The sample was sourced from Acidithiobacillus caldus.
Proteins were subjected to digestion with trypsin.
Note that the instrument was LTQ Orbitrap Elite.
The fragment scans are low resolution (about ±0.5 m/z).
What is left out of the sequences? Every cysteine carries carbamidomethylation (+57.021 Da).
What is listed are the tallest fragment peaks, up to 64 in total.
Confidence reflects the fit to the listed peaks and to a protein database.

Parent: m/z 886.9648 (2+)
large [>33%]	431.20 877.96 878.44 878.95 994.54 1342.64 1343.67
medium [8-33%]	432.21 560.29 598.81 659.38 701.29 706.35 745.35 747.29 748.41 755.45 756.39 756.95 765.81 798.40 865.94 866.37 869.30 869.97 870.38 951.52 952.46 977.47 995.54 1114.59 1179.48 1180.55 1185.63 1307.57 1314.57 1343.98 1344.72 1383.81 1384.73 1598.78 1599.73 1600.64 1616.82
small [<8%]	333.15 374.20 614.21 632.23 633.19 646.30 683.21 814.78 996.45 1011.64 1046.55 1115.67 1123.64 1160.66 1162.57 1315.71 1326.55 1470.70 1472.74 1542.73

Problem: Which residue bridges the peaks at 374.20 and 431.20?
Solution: gap=57.00; residue=glycine (G); residue mass=57.02

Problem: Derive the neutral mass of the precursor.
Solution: 1771.915 Da, from (m/z − 1.00728) × 2.

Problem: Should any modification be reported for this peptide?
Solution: No, there is none to report.

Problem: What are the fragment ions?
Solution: y3 at 374.20, y4 at 431.20, y4 isotope at 432.21, y5 at 560.29, y6 at 659.38, b7-NH3 at 745.35, y7-NH3 at 798.40, precursor-H2O++ at 877.96, precursor-NH3++ at 878.95, y9-NH3 at 994.54, y9-NH3 isotope at 995.54, y9 at 1011.64, b10 at 1114.59, b10 isotope at 1115.67, a11 at 1185.63, y12-NH3 at 1326.55, b12 at 1342.64, y12 at 1343.67, b14 at 1470.70, b15 at 1598.78, b15 isotope at 1599.73

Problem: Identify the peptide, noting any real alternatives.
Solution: MLQGFGQPVRVEGAQR [high]

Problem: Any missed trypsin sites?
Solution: 1 missed: after R10.

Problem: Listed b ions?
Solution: b10, b12, b14 and b15.

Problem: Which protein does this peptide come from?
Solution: 3-phosphoshikimate 1-carboxyvinyltransferase (aroA, A0A1E7YN69), residues 198 to 213.

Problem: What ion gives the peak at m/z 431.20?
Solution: For m/z 431.20, the assignment is y4: the last 4 residues (GAQR), charge 1+.